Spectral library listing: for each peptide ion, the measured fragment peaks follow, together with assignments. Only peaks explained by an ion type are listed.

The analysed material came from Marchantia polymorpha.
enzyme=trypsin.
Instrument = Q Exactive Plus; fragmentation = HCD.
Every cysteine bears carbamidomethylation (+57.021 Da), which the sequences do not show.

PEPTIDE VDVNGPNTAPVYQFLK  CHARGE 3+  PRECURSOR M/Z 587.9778
101.071   69 Imm-Q
120.081   217 Imm-F
129.102   88 y(1)-H2O
130.086   58 y(1)-NH3
136.075   87 Imm-Y
147.112   114 y(1)
169.096   75 internal-AP
169.133   270 internal-PV-CO
187.107   152 a(2)
197.128   153 internal-PV
212.102   56 internal-PN
215.102   292 b(2)
276.132   72 internal-QF
292.128   100 internal-YQ
295.140   95 internal-PNT-H2O
313.149   57 internal-PNT
314.169   55 b(3)
407.263   98 y(3)
439.195   77 internal-YQF
447.757   306 y(7)²⁺
488.249   139 internal-PVYQ
535.323   62 y(4)
635.317   127 internal-PVYQF
698.390   315 y(5)
748.401   73 internal-PVYQFL
779.367   124 b(8)-H2O
797.450   77 y(6)
894.504   999 y(7)
Reliability: 0.99

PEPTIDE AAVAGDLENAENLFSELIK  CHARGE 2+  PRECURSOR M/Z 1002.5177
129.102   113 y(1)-H2O
130.086   91 y(1)-NH3
143.081   225 b(2)
147.112   225 y(1)
171.112   125 internal-AV
242.149   999 b(3)
244.091   151 internal-EN
260.195   167 y(2)
285.191   113 a(4)
313.186   243 b(4)
343.160   170 internal-VAGD
357.175   107 internal-LEN
373.280   188 y(3)
467.223   153 b(6)-H2O
485.234   276 b(6)
502.319   105 y(4)
570.324   99 a(7)
589.353   382 y(5)
598.317   163 b(7)
727.356   120 b(8)
736.421   365 y(6)
849.510   142 y(7)
912.441   118 b(10)
963.548   310 y(8)
1092.593   473 y(9)
1163.625   437 y(10)
1277.668   809 y(11)
1388.704   93 y(12)-H2O
1389.687   91 y(12)-NH3
1406.713   696 y(12)
1519.792   302 y(13)
1634.821   186 y(14)
1691.843   447 y(15)
1762.876   250 y(16)
Reliability: 0.99